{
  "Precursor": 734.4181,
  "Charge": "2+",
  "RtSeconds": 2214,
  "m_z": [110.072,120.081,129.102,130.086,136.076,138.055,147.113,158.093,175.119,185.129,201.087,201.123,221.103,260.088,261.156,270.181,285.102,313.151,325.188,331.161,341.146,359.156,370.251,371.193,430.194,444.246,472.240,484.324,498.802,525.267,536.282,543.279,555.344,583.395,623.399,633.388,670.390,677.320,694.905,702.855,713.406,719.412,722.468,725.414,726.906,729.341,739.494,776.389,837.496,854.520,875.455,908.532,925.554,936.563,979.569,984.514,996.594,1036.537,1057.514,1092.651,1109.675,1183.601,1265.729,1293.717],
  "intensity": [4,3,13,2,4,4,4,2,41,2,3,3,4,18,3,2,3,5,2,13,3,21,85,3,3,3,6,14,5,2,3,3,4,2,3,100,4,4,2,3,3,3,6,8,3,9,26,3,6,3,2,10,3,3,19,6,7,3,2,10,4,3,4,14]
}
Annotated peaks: 633.39 is y12(2+), 175.12 is y1, 739.49 is y6, 359.16 is b4, 979.57 is y9-NH3, 260.09 is b3, 484.32 is y4, 1293.72 is b13, 331.16 is a4, 908.53 is y8-NH3, 1092.65 is y10-NH3, 729.34 is b8, 725.41 is precursor-H2O(2+), 996.59 is y9, 837.50 is y7-NH3, 472.24 is b5, 722.47 is y6-NH3, 984.51 is b10, 498.80 is y9(2+), 1265.73 is a13, 555.34 is y10(2+), 1109.68 is y10, 444.25 is a5, 543.28 is b6, 925.55 is y8, 854.52 is y7, 371.19 is int(IAAD), 623.40 is y5-NH3, 341.15 is b4-H2O, 270.18 is int(GVI), 525.27 is b6-H2O, 185.13 is int(IA), 158.09 is y1-NH3
Interpretation: SDGVIAADVRPLVR
How sure: almost certain, 99%
Mods: none; Elemental formula: C63H110N20O20; Mass error: +0.8 ppm; Species: Cupriavidus necator; Neutral mass: 1466.822 Da

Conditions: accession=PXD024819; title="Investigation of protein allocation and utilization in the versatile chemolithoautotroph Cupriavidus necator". The biological material was derived from Cupriavidus necator H16. Sample conditions: strain: H16 (DSM 428); genome: GCA_000009285.2; material: whole cells; setting: chemostat steady state; medium: minimal medium, ammonium limitation (fructose carbon source); dilution rate: 0.20 per hour. The digest was prepared with trypsin. MS2 spectra: HCD, acquired on Q Exactive HF.